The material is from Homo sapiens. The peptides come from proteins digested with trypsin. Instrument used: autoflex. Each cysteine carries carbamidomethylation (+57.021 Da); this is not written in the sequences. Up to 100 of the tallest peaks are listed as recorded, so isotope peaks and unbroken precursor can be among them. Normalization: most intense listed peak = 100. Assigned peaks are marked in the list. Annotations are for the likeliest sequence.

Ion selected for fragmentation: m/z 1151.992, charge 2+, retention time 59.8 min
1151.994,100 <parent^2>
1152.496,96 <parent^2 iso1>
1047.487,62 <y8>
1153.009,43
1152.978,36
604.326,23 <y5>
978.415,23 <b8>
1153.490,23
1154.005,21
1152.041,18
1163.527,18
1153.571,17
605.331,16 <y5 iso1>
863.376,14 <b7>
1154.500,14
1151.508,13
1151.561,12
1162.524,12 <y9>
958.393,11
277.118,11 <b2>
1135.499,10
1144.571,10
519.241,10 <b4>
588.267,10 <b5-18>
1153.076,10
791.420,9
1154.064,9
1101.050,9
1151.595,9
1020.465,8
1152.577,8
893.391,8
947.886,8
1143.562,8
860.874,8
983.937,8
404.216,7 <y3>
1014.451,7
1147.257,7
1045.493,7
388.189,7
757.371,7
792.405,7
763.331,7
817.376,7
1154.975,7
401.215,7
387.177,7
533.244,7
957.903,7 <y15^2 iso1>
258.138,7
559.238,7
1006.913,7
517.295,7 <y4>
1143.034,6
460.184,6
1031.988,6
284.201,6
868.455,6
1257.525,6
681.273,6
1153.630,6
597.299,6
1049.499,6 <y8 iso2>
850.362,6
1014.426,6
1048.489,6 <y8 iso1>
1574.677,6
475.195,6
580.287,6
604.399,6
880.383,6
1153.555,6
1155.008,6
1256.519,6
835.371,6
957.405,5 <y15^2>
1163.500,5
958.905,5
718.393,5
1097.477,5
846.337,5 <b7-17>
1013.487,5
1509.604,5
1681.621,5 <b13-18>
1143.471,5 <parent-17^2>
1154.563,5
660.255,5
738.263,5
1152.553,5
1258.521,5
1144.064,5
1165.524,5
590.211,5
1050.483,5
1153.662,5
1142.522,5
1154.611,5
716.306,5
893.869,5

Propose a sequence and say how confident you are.
EFLESQEDYDPCWSLQEK
Assignment confidence: 99%

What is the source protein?
ADP-ribosylation factor GTPase-activating protein 1 (ARFGAP1, Q8N6T3), residues 85 to 102.

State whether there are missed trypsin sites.
It has none.

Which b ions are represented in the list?
b2, b4, b7 and b8.